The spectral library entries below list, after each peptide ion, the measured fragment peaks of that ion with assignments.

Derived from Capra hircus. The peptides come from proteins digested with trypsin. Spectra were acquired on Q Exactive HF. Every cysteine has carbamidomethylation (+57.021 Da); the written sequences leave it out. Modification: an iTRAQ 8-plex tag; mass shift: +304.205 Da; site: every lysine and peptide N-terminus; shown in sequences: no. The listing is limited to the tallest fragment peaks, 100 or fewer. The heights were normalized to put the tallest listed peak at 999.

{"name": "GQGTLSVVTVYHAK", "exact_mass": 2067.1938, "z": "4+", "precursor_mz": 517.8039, "mz_array": [101.071,110.071,131.082,136.076,139.087,141.066,141.093,141.103,141.139,143.109,145.101,147.109,149.117,153.108,159.077,159.113,163.111,166.061,169.061,171.149,173.129,181.109,181.619,183.113,187.108,187.143,190.132,199.144,201.123,201.183,203.184,205.190,209.103,219.193,221.195,223.201,226.155,231.651,245.648,273.135,274.160,282.181,284.103,284.161,286.177,293.167,300.192,301.130,301.680,302.177,305.209,306.672,307.165,309.119,315.678,316.172,324.682,330.209,349.712,351.203,358.222,362.231,369.214,372.165,372.220,379.257,387.224,394.218,400.202,406.729,411.741,415.737,439.222,441.225,451.316,461.276,462.294,468.281,490.289,511.799,522.352,530.288,547.311,561.332,572.301,600.302,604.335,605.329,620.365,630.348,648.358,654.387,659.411,761.444,822.472,830.465,848.473,921.541,922.556,1022.586], "intensity_array": [225,704,105,245,52,65,115,89,54,46,107,228,57,530,56,492,48,61,48,117,281,43,96,226,361,115,81,90,352,289,211,93,145,235,163,65,62,90,156,146,147,359,72,50,82,98,135,261,236,65,163,60,48,73,158,61,97,577,56,60,210,657,222,65,50,218,96,83,62,71,264,67,42,57,565,94,168,76,495,176,999,44,515,116,44,51,151,53,154,462,385,42,534,68,367,209,64,88,43,94], "annotation": ["Imm-Q","Imm-H","int. GT-CO","Imm-Y","","int. GT-H2O","","","","","","","","","int. GT","int. SV-CO","","","","int. VV-CO","int. LS-CO","int. HA-CO","","int. LS-H2O","int. SV","","","int. VV","int. LS","","","","int. HA","","","","","","","int. YH-CO","","int. LSV-H2O","","","int. SVV","","int. LSV","int. YH","","","tag ion","","","","","","","y3++","","","","b1","","int. YHA","","","int. SVVT","","","","y4++","","","","y1","y5++","a2","","b2","y6++","y2","b3-NH3","b3","y7++","","","","","a4","b4-H2O","b4","y9++","y3","b5","y4","b6-H2O","b6","y5","","y6"]}
Conf.: secure

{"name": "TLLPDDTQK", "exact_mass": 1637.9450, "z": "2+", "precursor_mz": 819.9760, "mz_array": [102.887,139.086,141.092,141.104,143.104,145.100,147.109,152.738,157.097,163.111,171.397,171.429,171.456,201.182,203.184,205.192,219.192,221.194,227.424,240.299,282.683,305.209,344.167,362.228,380.184,388.244,406.258,411.150,418.251,451.315,473.333,491.346,501.328,518.345,519.340,537.945,550.281,578.281,604.426,632.422,679.329,680.416,703.332,707.325,734.434,795.444,1007.529,1132.598,1334.744,1430.100,1687.086], "intensity_array": [84,190,280,117,129,281,516,102,195,129,134,183,128,645,597,203,411,360,136,101,139,299,124,209,122,631,699,128,109,343,167,344,291,129,999,106,215,138,265,572,288,276,137,405,206,233,590,125,200,114,125], "annotation": ["","","","","","","","","","","","","","","","","","","","","","tag ion","","","","","b1","","","y1","","a2","b2-H2O","","b2","","","","a3","b3","","y3","","","","y4","y6","","","",""]}
Conf.: secure

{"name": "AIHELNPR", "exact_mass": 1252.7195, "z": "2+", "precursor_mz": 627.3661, "mz_array": [110.071,112.087,130.097,133.720,143.103,147.110,159.104,175.120,201.181,201.711,203.184,205.192,212.141,227.431,237.128,255.146,267.110,272.171,304.180,304.226,305.211,313.700,322.189,369.189,376.246,378.220,380.194,386.214,446.896,451.228,461.331,469.275,489.332,494.235,499.299,537.257,564.311,598.399,607.321,678.360,755.428,757.479,765.401,878.489,948.455,949.523,1033.527,1035.537,1105.603,1107.616,1111.621,1113.603], "intensity_array": [391,88,66,54,68,116,87,153,249,55,157,92,82,73,59,263,174,274,60,122,101,126,116,153,580,212,136,55,59,139,74,58,211,133,260,70,110,68,61,86,96,66,343,273,58,999,83,83,107,233,159,79], "annotation": ["Imm-H","Imm-R-NH3","","","","","","y1","","","","","","","","y2-NH3","int. HE","y2","","","tag ion","","","y3-NH3","b1","b4++","int. IHE","y3","","","a2","","b2","int. HELN","y4","","","a3","","","b4","","y6","y7","","","","","","","",""]}
Conf.: secure

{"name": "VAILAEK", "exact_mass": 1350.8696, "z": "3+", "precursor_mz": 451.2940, "mz_array": [102.055,129.102,130.086,136.075,138.055,139.087,141.093,141.102,143.104,143.107,145.100,147.109,149.116,153.108,155.081,156.065,157.097,157.133,159.105,163.111,165.118,169.116,169.134,173.092,174.076,183.113,185.120,186.103,186.151,187.126,188.110,188.149,190.152,192.159,197.129,201.088,201.182,202.643,203.183,205.190,211.108,213.115,215.121,216.104,219.192,221.194,223.201,229.117,231.125,233.132,238.161,258.145,269.150,287.197,288.182,291.194,296.152,298.157,304.223,305.209,309.217,311.224,323.220,342.156,344.163,362.230,369.255,376.285,388.281,390.292,403.287,404.277,406.291,415.200,418.292,433.309,434.288,447.320,474.316,475.314,491.271,560.403,562.343,564.401,580.356,587.404,588.398,651.393,671.434,701.481,764.475], "intensity_array": [72,304,285,17,11,112,163,143,129,130,233,419,158,64,14,22,36,63,65,88,46,12,21,48,50,15,29,16,16,46,26,25,30,15,39,33,970,11,666,353,76,146,236,10,984,614,351,16,41,70,11,18,28,12,19,16,11,10,19,305,21,18,23,14,18,213,14,47,34,23,12,396,55,11,16,29,54,144,29,999,21,88,52,41,88,12,373,95,75,49,18], "annotation": ["Imm-E","","","","","","","","","","","","","","","","","","","","","","","","","","","","","","","","","","","","","","","","","","","","","","","","","","","","","","","","","","","tag ion","","","","","","","","a1","","","","b1","","","","","y1-NH3","a2","","b2","","a3","y2-H2O","","y2","","b3","y3","","b4","y4"]}
Conf.: probable

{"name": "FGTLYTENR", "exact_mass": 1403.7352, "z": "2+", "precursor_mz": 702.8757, "mz_array": [102.055,110.072,112.087,136.076,139.087,141.092,141.105,143.104,145.100,147.109,158.093,159.105,163.111,165.119,171.332,175.119,197.740,201.183,203.184,205.190,219.193,221.195,223.202,227.411,231.099,247.109,254.152,255.110,272.133,288.140,289.162,304.223,305.211,306.145,362.161,364.168,418.211,419.248,424.284,452.278,485.207,509.302,519.253,592.342,610.345,665.291,682.320,695.435,723.429,795.405,886.497,896.452,898.459,953.467,1056.520,1082.522,1083.511,1100.539,1140.507,1186.546,1244.617,1258.632,1262.647,1264.655], "intensity_array": [81,81,122,277,119,105,67,47,78,175,136,53,143,87,62,483,41,356,164,117,103,92,55,99,51,53,46,77,208,50,427,49,76,108,62,108,60,80,102,164,51,94,97,98,142,61,184,65,86,118,81,71,55,385,126,81,70,999,53,61,54,124,146,175], "annotation": ["Imm-E","","Imm-R-NH3","Imm-Y","","","","","","","y1-NH3","","","","","y1","","","","","","","","","","","","","y2-NH3","","y2","","tag ion","","","","y3","","a1","b1","","b2","y4","b3-H2O","b3","y5-NH3","y5","a4","b4","y6","b5","y7","","y8","","","","","","","","","",""]}
Conf.: secure

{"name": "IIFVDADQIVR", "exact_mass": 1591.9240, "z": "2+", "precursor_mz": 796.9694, "mz_array": [101.071,102.055,104.855,110.072,112.087,136.076,139.087,141.093,141.104,143.107,145.100,147.110,149.117,155.118,157.097,158.094,159.105,163.112,175.120,182.154,184.061,187.072,201.183,203.184,205.190,219.151,219.192,221.194,227.411,227.441,247.144,257.161,274.189,278.661,304.225,305.208,315.133,362.167,387.271,390.299,418.294,430.160,451.315,497.320,515.329,531.379,543.240,630.359,636.308,676.299,678.446,701.395,713.492,731.492,789.385,816.420,892.546,915.494,981.495,1062.556,1078.602,1099.672,1175.645,1206.659,1208.161,1288.730,1446.802,1450.859], "intensity_array": [121,86,50,151,86,136,130,169,73,57,218,284,118,74,98,85,69,127,552,56,53,54,222,297,115,52,110,130,168,103,71,113,85,49,151,270,96,51,73,181,860,97,76,111,999,364,79,108,78,69,147,698,54,71,73,222,112,243,51,420,103,77,605,69,52,600,79,84], "annotation": ["Imm-Q","","","","Imm-R-NH3","","","","","","","","","","","y1-NH3","","","y1","","","int. DA","","","","int. FV-CO","","","","","int. FV","y2-NH3","y2","","","","","","y3","a1","b1","","","y4-H2O","y4","b2","","y5","","","b3","y6","","","","y7","b5","y8","","y9","b7","","y10","b8","","","",""]}
Conf.: secure